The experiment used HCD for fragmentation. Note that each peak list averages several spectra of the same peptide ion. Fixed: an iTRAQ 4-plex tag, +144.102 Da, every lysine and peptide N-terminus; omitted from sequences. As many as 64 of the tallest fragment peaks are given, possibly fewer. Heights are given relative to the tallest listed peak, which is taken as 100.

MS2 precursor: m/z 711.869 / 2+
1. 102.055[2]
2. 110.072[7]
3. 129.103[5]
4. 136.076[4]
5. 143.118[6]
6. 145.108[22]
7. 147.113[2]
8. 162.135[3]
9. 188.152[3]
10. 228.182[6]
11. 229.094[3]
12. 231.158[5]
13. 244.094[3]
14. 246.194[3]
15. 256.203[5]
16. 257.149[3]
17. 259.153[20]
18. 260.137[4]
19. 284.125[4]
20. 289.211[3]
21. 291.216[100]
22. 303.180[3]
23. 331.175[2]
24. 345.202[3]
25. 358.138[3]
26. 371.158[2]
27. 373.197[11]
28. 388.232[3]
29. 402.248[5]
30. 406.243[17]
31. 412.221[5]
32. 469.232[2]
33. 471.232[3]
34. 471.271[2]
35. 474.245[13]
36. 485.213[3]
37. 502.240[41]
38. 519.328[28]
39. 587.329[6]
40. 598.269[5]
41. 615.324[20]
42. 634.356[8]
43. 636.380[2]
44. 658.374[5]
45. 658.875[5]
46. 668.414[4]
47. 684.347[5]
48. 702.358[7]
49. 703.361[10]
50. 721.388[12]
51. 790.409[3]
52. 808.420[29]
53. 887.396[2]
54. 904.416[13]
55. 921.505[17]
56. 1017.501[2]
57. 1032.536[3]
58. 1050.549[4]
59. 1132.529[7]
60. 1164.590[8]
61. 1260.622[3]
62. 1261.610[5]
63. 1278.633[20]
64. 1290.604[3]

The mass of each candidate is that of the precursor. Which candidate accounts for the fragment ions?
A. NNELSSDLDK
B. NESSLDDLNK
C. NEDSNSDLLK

Answer: A
Matching the b and y ions to the spectrum gives 17 for A, 4 for B and 4 for C.

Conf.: almost certain, 99%
Ion assignments:
imm. E	102.055
intact tag	145.108
a_1	231.158
NE internal	244.094
b_1	259.153
y_1	291.216
a_2	345.202
b_2	373.197
y_2-H2O	388.232
y_2	406.243
a_3	474.245
b_3-NH3	485.213
b_3	502.240
y_3	519.328
a_4	587.329
b_4	615.324
y_4	634.356
b_5-H2O	684.347
b_5	702.358
p-NH3²⁺	703.361
y_5	721.388
y_6-H2O	790.409
y_6	808.420
b_7-NH3	887.396
b_7	904.416
y_7	921.505
b_8	1017.501
y_8-H2O	1032.536
y_8	1050.549
b_9	1132.529
y_9	1164.590